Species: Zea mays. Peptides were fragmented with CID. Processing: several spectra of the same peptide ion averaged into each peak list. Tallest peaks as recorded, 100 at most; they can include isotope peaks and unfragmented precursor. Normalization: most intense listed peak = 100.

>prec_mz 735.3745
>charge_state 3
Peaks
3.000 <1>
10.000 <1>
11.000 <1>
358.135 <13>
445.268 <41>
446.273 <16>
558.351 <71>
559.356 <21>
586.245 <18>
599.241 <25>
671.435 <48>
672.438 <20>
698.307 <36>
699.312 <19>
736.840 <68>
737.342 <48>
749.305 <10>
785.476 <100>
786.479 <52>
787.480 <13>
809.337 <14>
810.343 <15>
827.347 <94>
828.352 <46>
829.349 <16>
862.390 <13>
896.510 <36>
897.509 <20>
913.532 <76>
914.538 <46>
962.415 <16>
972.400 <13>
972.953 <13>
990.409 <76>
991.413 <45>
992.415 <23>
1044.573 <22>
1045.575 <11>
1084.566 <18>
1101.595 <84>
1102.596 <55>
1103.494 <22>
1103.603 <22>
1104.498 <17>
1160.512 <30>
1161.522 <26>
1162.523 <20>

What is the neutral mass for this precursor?
A neutral mass of 2203.102 Da follows from (m/z − 1.00728) × 3.

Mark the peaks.
445.27 -> y4; 558.35 -> y5; 671.44 -> y6; 785.48 -> y7; 913.53 -> y8; 1044.57 -> y9; 1101.60 -> y10; 599.24 -> b6; 698.31 -> b7; 827.35 -> b8; 990.41 -> b9; 1103.49 -> b10; 1160.51 -> b11; 896.51 -> y8-NH3; 1084.57 -> y10-NH3; 809.34 -> b8-H2O; 972.40 -> b9-H2O; 962.42 -> a9; 358.14 -> int PEM; 586.25 -> int PEMVE; 749.31 -> int PEMVEY; 446.27 -> y4 13C; 559.36 -> y5 13C; 672.44 -> y6 13C; 699.31 -> b7 13C; 786.48 -> y7 13C; 787.48 -> y7 13C2; 828.35 -> b8 13C; 829.35 -> b8 13C2; 897.51 -> y8-NH3 13C; 914.54 -> y8 13C; 991.41 -> b9 13C; 992.42 -> b9 13C2; 1045.58 -> y9 13C; 1102.60 -> y10 13C; 1103.60 -> y10 13C2; 1104.50 -> b10 13C; 1161.52 -> b11 13C; 1162.52 -> b11 13C2

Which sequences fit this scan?
GPSPEMVEYIGMQNLINAIK (very high)